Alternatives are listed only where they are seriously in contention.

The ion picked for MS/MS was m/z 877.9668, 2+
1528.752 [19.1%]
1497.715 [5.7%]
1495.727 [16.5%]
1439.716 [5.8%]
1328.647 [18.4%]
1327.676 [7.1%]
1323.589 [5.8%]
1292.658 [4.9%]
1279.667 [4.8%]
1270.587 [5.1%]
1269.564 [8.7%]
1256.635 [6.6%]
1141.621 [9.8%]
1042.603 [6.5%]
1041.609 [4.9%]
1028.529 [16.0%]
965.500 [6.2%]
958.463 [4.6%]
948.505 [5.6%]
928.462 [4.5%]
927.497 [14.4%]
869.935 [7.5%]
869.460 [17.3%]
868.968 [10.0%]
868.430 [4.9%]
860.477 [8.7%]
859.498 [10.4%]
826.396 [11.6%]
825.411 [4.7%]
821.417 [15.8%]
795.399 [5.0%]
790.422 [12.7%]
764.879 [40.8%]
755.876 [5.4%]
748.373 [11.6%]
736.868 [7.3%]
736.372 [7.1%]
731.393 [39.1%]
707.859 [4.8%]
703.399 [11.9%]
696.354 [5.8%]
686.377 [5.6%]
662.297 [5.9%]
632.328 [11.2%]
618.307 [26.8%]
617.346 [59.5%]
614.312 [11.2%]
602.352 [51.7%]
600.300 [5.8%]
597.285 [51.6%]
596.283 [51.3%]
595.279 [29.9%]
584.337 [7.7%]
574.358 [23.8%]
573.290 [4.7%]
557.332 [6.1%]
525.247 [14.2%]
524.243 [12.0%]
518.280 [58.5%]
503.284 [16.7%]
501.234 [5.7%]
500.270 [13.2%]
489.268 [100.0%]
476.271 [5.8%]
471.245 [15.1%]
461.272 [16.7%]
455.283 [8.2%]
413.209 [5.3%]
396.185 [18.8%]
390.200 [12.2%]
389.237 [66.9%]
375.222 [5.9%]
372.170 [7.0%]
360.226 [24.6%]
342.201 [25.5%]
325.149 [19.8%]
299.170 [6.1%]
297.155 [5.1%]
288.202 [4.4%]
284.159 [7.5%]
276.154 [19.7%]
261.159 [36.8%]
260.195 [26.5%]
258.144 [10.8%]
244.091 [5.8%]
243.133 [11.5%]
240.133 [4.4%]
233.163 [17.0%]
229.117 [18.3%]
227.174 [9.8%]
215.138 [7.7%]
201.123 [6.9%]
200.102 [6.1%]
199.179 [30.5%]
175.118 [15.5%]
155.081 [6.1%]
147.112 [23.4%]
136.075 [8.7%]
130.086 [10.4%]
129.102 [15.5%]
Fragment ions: [(147.112, "y1 +K"), (260.195, "y2 +I"), (375.222, "y3 +D"), (476.271, "y4 +T"), (703.399, "y6 +NL"), (790.422, "y7 +S"), (927.497, "y8 +H"), (1028.529, "y9 +T"), (1141.621, "y10 +L"), (1256.635, "y11 +D"), (1327.676, "y12 +A"), (707.859, "y13++ +S"), (736.372, "y14++ +G"), (1528.752, "y15 +G"), (764.879, "y15++"), (821.417, "y16++ +I"), (227.174, "b2 +LI"), (614.312, "b7"), (965.500, "b10 +LTH"), (1279.667, "b13 +SNL"), (1495.727, "b15 +TD"), (748.373, "b15++"), (129.102, "y1-H2O"), (130.086, "y1-NH3"), (686.377, "y6-NH3"), (755.876, "y15-H2O++"), (199.179, "a2"), (868.968, "p-H2O++"), (869.460, "p-NH3++"), (736.868, "y14++ M+1")]
Sequences that fit:
1. LIGGSADLTHSNLTDIK (confidence 99%)
Formula: C75H127N21O27; Precursor error: -1.1 ppm; Residues the ladder does not order: N12-L13

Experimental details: Protein digestion was performed with trypsin. MS/MS on Q Exactive, fragmentation by HCD.